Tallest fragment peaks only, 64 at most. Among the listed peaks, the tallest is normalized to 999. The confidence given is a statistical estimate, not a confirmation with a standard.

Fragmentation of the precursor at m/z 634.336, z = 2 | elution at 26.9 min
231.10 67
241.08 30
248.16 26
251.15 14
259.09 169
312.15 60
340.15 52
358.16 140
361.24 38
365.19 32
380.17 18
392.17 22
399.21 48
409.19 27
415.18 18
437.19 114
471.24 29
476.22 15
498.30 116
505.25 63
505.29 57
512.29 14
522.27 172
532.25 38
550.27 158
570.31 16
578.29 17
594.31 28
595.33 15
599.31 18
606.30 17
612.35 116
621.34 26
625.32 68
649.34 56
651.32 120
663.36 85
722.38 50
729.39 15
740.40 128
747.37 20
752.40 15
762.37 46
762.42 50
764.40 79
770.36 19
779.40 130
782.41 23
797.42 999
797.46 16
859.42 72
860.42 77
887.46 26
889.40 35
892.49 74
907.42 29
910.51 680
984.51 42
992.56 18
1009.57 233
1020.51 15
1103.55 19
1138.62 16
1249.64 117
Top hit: ELNLEGNHLTK
Conf.: 0.90
Theoretical neutral mass: 1266.6568 Da
Order not fixed by the main ion series: L2-E5, T10-K11
Identified fragments: 248.16 is y2 | 361.24 is y3 | 498.30 is y4 | 612.35 is y5 | 1138.62 is y10 | 599.31 is b5 | 770.36 is b7 | 907.42 is b8 | 1020.51 is b9 | 340.15 is b3-NH3 | 1103.55 is b10-H2O | 625.32 is precursor-H2O++

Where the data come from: The protease here was trypsin. The measurements were made on timsTOF Pro.